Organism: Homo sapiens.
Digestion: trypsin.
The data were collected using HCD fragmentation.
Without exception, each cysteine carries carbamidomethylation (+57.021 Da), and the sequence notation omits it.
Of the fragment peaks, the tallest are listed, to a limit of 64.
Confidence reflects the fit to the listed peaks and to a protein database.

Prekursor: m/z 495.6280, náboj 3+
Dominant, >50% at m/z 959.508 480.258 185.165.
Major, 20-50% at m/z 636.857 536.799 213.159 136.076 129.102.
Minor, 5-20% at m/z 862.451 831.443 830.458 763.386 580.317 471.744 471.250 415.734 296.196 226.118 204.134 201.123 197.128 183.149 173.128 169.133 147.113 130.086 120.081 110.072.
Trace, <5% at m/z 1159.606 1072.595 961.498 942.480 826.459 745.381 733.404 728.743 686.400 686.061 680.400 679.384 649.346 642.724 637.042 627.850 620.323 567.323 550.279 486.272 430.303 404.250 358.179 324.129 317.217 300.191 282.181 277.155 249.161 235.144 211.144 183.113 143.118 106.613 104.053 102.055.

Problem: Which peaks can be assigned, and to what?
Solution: 129.102 [y1-H2O], 130.086 [y1-NH3], 147.113 [y1], 169.133 [PV-CO internal], 173.128 [LS-CO internal], 183.113 [LS-H2O internal], 183.149 [LP-CO internal], 185.165 [a2], 197.128 [PV internal], 201.123 [LS internal], 211.144 [LP internal], 213.159 [b2], 282.181 [VLS-H2O internal], 300.191 [VLS internal], 471.250 [y8-H2O²⁺], 471.744 [y8-NH3²⁺], 480.258 [y8²⁺], 536.799 [y9²⁺], 550.279 [y4], 580.317 [y10²⁺], 627.850 [y11-H2O²⁺], 636.857 [y11²⁺], 649.346 [y5], 686.400 [y12²⁺], 745.381 [y6-H2O], 763.386 [y6], 862.451 [y7], 942.480 [y8-NH3], 959.508 [y8], 1072.595 [y9]

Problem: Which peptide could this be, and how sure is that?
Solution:
- LVLSLPVNVRCSK: 0.90

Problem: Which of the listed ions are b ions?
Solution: b2.

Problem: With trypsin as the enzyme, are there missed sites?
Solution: The missed-cleavage count is 1, with no cut after R10.

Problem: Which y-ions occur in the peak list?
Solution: y1, y4, y5, y6, y7, y8, y9, y10, y11 and y12.